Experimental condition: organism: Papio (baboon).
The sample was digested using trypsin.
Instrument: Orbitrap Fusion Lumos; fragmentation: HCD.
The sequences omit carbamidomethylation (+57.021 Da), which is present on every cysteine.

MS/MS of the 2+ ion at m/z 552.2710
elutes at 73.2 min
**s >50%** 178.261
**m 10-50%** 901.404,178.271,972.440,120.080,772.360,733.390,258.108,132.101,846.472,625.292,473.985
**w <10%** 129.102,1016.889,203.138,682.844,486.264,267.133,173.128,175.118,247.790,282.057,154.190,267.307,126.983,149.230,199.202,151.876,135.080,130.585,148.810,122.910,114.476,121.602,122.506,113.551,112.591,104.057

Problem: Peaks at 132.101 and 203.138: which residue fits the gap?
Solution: The distance between the peaks is 71.037, which fits the residue mass of alanine (A), 71.037.

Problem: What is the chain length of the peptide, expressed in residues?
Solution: Residues: 9.

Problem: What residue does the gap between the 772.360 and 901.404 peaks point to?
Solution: The residue mass of glutamate (E) is 129.043, which matches the gap of 129.044.

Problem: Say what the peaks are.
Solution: [(132.101, "y1"), (203.138, "y2"), (625.292, "b5"), (772.360, "b6"), (901.404, "b7"), (972.440, "b8"), (120.080, "Imm-F")]

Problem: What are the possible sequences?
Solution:
1. [Gln->pyro-Glu]-QRIDEFEAL - 99%